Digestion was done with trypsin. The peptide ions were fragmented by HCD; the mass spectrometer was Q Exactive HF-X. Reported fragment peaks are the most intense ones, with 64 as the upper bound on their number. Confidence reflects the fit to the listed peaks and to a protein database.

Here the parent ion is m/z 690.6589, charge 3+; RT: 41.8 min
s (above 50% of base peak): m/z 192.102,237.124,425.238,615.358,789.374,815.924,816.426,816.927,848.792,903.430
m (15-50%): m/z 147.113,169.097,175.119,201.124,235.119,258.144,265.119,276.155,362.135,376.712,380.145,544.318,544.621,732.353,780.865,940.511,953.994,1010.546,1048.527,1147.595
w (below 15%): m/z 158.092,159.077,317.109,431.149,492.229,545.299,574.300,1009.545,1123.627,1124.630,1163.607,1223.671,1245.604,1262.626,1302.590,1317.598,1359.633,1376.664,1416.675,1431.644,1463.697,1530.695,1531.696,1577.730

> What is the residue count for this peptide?
Residue count: 18.

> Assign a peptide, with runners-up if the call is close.
* YTDLNSNDVTGLRESEEK (secure)

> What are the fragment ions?
mz,ion
147.11,y1
237.12,a2
258.14,y2-H2O
265.12,b2
276.16,y2
317.11,internal SND
362.14,b3-H2O
380.15,b3
431.15,internal NSND
492.23,y4
574.30,y10^2
732.35,y13^2
780.87,b14-H2O^2
789.37,y14^2
903.43,y16^2
1048.53,y9
1147.60,y10
1245.60,y11-NH3
1262.63,y11
1359.63,y12-NH3
1376.66,y12
1463.70,y13
1577.73,y14

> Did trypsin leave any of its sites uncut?
1, on the C-terminal side of R13.